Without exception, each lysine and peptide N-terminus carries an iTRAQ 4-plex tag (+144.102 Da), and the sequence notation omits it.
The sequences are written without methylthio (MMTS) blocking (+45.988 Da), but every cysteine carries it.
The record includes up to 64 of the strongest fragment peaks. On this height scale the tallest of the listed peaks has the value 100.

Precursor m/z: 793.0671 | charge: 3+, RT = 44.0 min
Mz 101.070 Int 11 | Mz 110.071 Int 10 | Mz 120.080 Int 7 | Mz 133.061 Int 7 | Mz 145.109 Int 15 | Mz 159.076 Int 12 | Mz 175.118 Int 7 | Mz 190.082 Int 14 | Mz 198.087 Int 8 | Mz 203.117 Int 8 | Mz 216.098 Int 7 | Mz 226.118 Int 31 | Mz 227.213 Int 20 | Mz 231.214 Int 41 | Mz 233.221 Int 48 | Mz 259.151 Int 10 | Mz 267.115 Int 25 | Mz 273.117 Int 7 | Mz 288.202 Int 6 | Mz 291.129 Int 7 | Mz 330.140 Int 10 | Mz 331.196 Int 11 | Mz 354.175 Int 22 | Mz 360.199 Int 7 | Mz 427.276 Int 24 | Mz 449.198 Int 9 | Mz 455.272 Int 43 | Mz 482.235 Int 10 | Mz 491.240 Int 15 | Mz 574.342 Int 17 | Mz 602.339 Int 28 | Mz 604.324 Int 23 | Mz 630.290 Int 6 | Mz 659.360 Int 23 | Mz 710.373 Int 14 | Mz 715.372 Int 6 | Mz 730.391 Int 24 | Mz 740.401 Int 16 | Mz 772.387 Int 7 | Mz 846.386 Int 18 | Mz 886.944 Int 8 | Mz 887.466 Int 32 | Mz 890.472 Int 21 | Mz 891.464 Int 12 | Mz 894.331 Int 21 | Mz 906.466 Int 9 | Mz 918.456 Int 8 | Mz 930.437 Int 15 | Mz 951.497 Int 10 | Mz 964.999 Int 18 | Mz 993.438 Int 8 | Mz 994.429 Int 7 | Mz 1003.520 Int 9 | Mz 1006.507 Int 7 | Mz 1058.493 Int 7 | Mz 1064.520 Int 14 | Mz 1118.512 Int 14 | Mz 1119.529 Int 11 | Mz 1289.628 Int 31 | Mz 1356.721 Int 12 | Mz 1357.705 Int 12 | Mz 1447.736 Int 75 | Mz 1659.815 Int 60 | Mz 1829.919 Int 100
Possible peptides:
* GGPVFGAGTDDGKPDLGVTGTGGG | 99%
Formula: C96[13C]6H161N27[15N]2O36
Error: -0.3 ppm
Intensity explained: 49%
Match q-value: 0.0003
Protein match: Seed maturation protein PM41 (TRITD_4Av1G045700, A0A9R0S7R0)
Taxon: Triticum turgidum
Observed mass: 2376.179 Da
Order not shown by the fragments: G1-G2, P3-V4, G8-D11, G12-K13, P14-D15, L16-G17, T19-G20
Annotation:
1829.919 → b17
1447.736 → b13
1659.815 → b15
455.272 → b4
602.339 → b5
427.276 → a4
730.391 → b7
659.360 → b6
964.999 → b18++
574.342 → a5
145.109 → whole tag
190.082 → y3
1118.512 → b11
159.076 → internal GT
330.140 → y5-H2O
259.151 → b2
449.198 → y6
906.466 → b17-H2O++
198.087 → internal GTG-H2O
133.061 → y2
120.080 → immonium F
273.117 → y4-H2O
291.129 → y4
216.098 → internal GTG
1006.507 → b19-H2O++
715.372 → b13-H2O++

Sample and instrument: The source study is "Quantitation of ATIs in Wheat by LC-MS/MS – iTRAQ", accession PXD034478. Species listed for the study: Triticum aestivum and Triticum turgidum subsp. durum. Amylase/trypsin inhibitors (ATIs) were silenced in common wheat (Bobwhite, by RNAi) and durum wheat (Svevo, by CRISPR-Cas9 editing), and controls and silenced lines were compared by several LC-MS/MS quantitation approaches. In this iTRAQ dataset each durum or common wheat repetition combined the control cultivar (two channels) and one silenced line (two channels) in a 4-plex, fractionated into 12 high-pH fractions. Experimental condition: material: wholemeal flour (grain); extract: total extractable protein (50% 1-propanol, Tris-HCl, DTT), tryptic peptides; itraq mix: control cultivar (114, 116) and ATI-silenced line (115, 117). The protease here was trypsin. Instrument | Q Exactive HF.